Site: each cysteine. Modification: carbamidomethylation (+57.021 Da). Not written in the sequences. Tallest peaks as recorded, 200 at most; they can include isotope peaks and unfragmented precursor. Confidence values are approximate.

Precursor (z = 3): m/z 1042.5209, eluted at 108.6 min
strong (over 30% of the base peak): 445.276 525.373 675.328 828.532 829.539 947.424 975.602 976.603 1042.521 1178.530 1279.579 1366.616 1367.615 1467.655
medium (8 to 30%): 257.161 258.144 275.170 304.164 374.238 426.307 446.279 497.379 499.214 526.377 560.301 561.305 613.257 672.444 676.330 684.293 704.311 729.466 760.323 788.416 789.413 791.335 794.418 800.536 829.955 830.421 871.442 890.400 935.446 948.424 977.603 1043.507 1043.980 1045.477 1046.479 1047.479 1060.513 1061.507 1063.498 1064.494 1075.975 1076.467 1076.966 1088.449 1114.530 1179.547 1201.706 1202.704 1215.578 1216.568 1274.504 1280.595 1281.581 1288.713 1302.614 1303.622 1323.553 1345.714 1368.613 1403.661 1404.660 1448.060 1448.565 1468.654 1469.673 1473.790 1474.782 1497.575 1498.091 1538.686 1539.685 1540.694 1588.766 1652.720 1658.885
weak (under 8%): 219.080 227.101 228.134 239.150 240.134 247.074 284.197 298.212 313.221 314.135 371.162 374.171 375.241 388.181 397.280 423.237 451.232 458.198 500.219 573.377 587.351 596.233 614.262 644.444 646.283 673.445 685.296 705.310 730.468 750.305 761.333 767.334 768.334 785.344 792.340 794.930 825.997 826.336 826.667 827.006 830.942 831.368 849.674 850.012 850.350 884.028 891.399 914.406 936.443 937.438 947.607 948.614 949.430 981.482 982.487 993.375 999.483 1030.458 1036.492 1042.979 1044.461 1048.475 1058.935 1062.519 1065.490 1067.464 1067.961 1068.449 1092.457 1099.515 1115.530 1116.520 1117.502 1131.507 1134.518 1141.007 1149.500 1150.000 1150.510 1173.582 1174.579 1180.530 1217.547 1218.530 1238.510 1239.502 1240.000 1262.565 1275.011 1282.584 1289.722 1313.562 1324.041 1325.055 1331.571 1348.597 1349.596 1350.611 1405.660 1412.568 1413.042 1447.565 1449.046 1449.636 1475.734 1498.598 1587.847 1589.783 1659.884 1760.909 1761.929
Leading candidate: KLALVFGVFPESGQNATSTDQM(ox)LDDAVQK 99%
Modified residues: oxidation on M22
Calculated monoisotopic mass: 3124.5387 Da
Precursor mass error: +0.7 ppm
Intensity explained: 67%
Cleavages seen: 23 of 28
Taxon: Bacillus atrophaeus
Neutral mass: 3124.541 Da
Residues the ladder does not order: K1-A3, P10-E11, G13-Q14, Q28-K29
Labelled peaks: {"975.602": "b9", "828.532": "b8", "976.603": "b9 isotope", "1366.616": "y12", "1467.655": "y13", "829.539": "b8 isotope", "525.373": "b5", "1367.615": "y12 isotope", "1042.521": "precursor³⁺", "675.328": "y6", "1178.530": "y10", "1279.579": "y11", "445.276": "y4", "258.144": "y2-NH3", "560.301": "y5", "672.444": "b6", "1468.654": "y13 isotope", "275.170": "y2", "788.416": "y7", "935.446": "y8", "374.238": "y3", "1076.467": "y20²⁺ isotope", "1063.498": "y9", "1302.614": "y12-CH4SO", "1201.706": "b11", "1403.661": "y13-CH4SO", "257.161": "y2-H2O", "499.214": "internal PESGQ", "1202.704": "b11 isotope", "1474.782": "b14 isotope", "977.603": "b9 2nd isotope", "1368.613": "y12 2nd isotope", "1046.479": "y9-NH3", "1075.975": "y20²⁺", "1538.686": "y14", "426.307": "b4", "829.955": "b16²⁺", "1404.660": "y13-CH4SO isotope", "1658.885": "b16", "1303.622": "y12-CH4SO isotope", "1215.578": "y11-CH4SO", "613.257": "internal PESGQN", "1114.530": "y10-CH4SO", "800.536": "a8", "1473.790": "b14", "729.466": "b7", "1539.685": "y14 isotope", "789.413": "y7 isotope", "497.379": "a5", "304.164": "internal VFG", "676.330": "y6 isotope", "1288.713": "b12", "1076.966": "y20²⁺ 2nd isotope", "1047.479": "y9-NH3 isotope", "1064.494": "y9 isotope", "1540.694": "y14 2nd isotope", "526.377": "b5 isotope", "794.418": "b15²⁺", "1043.980": "y20-CH4SO²⁺", "1652.720": "y15", "561.305": "y5 isotope", "446.279": "y4 isotope", "1045.477": "y9-H2O", "1150.000": "y21²⁺ isotope", "1115.530": "y10-CH4SO isotope", "1149.500": "y21²⁺", "227.101": "internal PE", "1067.464": "y20-NH3²⁺", "936.443": "y8 isotope", "673.445": "b6 isotope", "644.444": "a6", "1659.884": "b16 isotope", "1289.722": "b12 isotope", "1150.510": "y21²⁺ 2nd isotope", "228.134": "internal VQ", "1048.475": "y9-NH3 2nd isotope", "298.212": "internal LAL", "375.241": "y3 isotope", "947.607": "a9", "1117.502": "y21-CH4SO²⁺", "284.197": "internal ALV", "1262.565": "y11-NH3", "1449.636": "y13-H2O", "1348.597": "y12-H2O", "937.438": "y8 2nd isotope", "730.468": "b7 isotope", "614.262": "internal PESGQN isotope", "1141.007": "y21-NH3²⁺", "1405.660": "y13-CH4SO 2nd isotope", "1067.961": "y20-NH3²⁺ isotope", "948.614": "a9 isotope", "397.280": "internal LALV", "1587.847": "b15", "1065.490": "y9 2nd isotope", "451.232": "internal FGVF", "1349.596": "y12-H2O isotope", "374.171": "internal FPE", "313.221": "b3", "314.135": "internal PES", "500.219": "internal PESGQ isotope", "1218.530": "y23-H2O²⁺"}

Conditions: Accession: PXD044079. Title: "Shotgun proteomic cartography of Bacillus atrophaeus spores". Material from Bacillus atrophaeus ATCC 9372 was analysed. Sample conditions: strain: ATCC 9372; material: spores; extract: SDS-PAGE single band, trypsin digest. Proteins were digested with trypsin. The experiment used Q Exactive HF as its mass spectrometer.